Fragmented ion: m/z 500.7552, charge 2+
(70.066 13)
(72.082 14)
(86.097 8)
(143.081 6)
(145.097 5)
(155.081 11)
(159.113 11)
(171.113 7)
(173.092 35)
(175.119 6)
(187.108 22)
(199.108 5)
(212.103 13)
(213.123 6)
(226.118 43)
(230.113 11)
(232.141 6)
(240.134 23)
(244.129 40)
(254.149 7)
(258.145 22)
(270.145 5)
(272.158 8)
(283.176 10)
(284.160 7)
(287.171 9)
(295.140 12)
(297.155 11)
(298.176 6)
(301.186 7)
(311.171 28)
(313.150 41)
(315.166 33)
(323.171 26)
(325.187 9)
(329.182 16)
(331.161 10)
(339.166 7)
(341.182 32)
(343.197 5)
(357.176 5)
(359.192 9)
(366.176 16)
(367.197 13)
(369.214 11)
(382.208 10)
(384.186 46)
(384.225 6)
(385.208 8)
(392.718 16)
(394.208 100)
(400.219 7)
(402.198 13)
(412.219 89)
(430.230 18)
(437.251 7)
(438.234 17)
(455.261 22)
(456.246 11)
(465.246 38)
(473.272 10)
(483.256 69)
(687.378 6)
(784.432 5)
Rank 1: SEPGAVLDGR
Confidence: 90%
Modified residues: none | Elemental formula: C41H69N13O16 | Backbone bonds with an ion: 4 of 9 | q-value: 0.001 | Protein: Cytidylate kinase (cmk, A1B8K6) | Protein positions: 96-105 | Taxon: Paracoccus denitrificans | Observed mass: 999.496 Da | Order taken from the database: S1-E2, G4-D8
Peak annotations: 392.718 (y8++); 72.082 (imm(V)); 70.066 (imm(P)); 86.097 (imm(L/I)); 175.119 (y1); 232.141 (y2); 687.378 (y7); 784.432 (y8)

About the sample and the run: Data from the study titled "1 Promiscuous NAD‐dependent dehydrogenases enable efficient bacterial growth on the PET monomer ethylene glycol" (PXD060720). Origin (species): Paracoccus denitrificans SD1. Sample conditions: material: cells. Protein cleavage by trypsin. Tandem mass spectra were obtained on Orbitrap Exploris 480 by means of HCD fragmentation.